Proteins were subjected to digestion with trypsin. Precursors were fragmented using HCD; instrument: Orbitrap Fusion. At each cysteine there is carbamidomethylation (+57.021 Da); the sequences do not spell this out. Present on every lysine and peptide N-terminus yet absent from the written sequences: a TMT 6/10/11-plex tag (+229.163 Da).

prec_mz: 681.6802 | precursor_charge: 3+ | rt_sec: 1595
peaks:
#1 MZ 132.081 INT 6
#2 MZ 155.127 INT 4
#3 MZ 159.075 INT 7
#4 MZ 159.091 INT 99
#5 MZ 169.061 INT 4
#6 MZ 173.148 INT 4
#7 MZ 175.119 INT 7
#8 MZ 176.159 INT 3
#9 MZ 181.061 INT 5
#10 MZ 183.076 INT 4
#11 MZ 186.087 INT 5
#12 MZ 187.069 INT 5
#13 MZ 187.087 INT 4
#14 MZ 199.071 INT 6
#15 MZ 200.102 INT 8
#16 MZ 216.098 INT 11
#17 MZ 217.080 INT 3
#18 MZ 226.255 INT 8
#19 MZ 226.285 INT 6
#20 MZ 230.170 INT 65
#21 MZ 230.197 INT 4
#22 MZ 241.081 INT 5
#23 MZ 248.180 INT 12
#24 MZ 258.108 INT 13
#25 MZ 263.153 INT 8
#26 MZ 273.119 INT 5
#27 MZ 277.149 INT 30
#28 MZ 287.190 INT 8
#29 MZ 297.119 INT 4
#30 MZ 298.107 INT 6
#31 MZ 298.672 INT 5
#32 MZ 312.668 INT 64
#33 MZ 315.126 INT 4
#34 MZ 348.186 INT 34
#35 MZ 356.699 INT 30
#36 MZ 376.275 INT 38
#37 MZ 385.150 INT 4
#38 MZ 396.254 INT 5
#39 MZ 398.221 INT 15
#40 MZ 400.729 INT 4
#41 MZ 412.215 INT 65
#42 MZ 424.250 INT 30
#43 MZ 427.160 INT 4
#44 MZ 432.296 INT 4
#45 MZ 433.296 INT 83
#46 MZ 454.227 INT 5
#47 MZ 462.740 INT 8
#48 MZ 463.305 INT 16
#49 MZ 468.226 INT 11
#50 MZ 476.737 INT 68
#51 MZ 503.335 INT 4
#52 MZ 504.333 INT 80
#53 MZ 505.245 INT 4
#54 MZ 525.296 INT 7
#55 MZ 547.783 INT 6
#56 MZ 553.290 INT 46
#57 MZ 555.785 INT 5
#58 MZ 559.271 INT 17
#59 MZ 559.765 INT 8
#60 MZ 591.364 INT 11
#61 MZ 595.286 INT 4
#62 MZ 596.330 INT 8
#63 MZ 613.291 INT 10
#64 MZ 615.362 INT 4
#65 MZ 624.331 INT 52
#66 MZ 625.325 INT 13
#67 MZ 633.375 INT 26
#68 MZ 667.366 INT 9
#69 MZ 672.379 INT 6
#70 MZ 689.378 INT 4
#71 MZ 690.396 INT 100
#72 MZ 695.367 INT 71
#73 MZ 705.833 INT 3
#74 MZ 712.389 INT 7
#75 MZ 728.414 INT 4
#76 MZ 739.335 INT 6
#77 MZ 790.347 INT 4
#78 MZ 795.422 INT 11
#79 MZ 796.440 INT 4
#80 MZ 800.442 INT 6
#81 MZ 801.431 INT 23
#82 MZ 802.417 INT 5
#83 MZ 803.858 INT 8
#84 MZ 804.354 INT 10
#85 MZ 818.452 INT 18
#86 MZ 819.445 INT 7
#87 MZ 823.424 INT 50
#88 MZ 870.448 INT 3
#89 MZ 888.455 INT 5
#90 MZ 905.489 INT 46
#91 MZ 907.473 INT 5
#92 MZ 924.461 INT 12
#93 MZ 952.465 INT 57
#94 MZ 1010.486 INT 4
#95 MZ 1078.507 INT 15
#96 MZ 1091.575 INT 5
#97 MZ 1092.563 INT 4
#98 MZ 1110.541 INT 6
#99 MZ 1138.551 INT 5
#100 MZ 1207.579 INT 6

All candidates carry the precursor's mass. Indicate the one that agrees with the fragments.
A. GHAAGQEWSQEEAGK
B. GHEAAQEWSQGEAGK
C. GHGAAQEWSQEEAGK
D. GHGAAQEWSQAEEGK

GHEAAQEWSQGEAGK, listed as B. Matches among the b and y ions: 7 for A, 23 for B, 7 for C and 4 for D.

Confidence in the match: 0.99
Peak annotations: 690.396 = y5, 159.091 = Imm-W, 433.296 = y2, 504.333 = y3, 695.367 = b5, 476.737 = b7^2, 230.170 = cleaved tag, 412.215 = b6^2, 312.668 = b4^2, 952.465 = b7, 624.331 = b4, 823.424 = b6, 905.489 = y7, 553.290 = b3, 376.275 = y1, 348.186 = b5^2, 277.149 = b3^2, 424.250 = b2, 633.375 = y4, 801.431 = y6-NH3, 818.452 = y6, 258.108 = QE internal, 216.098 = SQ internal, 468.226 = b7-NH3^2, 613.291 = b9^2, 667.366 = a5, 200.102 = AQ internal, 596.330 = a4, 287.190 = b1, 525.296 = a3, 159.075 = GE-CO internal, 800.442 = y6-H2O, 672.379 = y5-H2O, 396.254 = a2, 1091.575 = y8, 187.069 = GE internal, 888.455 = y7-NH3, 1138.551 = b8, 186.087 = QG internal, 273.119 = SQG internal, 169.061 = GE-H2O internal, 400.729 = y6-H2O^2, 615.362 = y4-H2O, 705.833 = b11^2